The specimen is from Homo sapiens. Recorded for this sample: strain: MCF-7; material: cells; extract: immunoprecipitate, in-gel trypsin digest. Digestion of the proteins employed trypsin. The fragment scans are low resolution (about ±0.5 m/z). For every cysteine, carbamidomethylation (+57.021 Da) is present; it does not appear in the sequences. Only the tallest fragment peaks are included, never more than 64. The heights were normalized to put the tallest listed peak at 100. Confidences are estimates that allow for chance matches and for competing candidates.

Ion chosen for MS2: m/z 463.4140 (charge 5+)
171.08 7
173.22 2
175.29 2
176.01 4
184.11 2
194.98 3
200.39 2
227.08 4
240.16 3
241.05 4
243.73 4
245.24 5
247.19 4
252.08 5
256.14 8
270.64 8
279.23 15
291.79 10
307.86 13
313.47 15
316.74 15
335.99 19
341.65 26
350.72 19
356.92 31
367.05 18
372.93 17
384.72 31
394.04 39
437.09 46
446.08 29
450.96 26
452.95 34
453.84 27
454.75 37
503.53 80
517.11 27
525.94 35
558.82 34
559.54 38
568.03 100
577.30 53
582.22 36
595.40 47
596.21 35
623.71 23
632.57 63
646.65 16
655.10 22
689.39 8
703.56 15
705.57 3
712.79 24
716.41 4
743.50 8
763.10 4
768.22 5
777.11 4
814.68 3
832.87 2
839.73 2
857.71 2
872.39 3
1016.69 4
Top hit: SM[Oxidation]HNVTHNLEEDEEEVTKR, probability 0.99
Chemical formula: C93H149N29O38S
Bonds covered: 11 of 18
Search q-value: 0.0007
From protein: Protein FAM83B (FAM83B, Q5T0W9)
Protein positions: 709-727
Organism: Homo sapiens
Ion assignments:
m/z 568.03: y9²⁺
m/z 503.53: y4 or y8²⁺
m/z 632.57: y10²⁺ or y5
m/z 577.30: y14³⁺
m/z 437.09: b11³⁺
m/z 394.04: b10³⁺
m/z 525.94: b9²⁺
m/z 446.08: y7²⁺
m/z 712.79: b12²⁺
m/z 655.10: b11²⁺
m/z 316.74: y5²⁺
m/z 703.56: b12-H2O²⁺
m/z 743.50: y6-H2O
m/z 252.08: y4²⁺
m/z 777.11: b13²⁺
m/z 243.73: b4²⁺
m/z 872.39: y7-H2O
m/z 814.68: y13²⁺
m/z 175.29: y1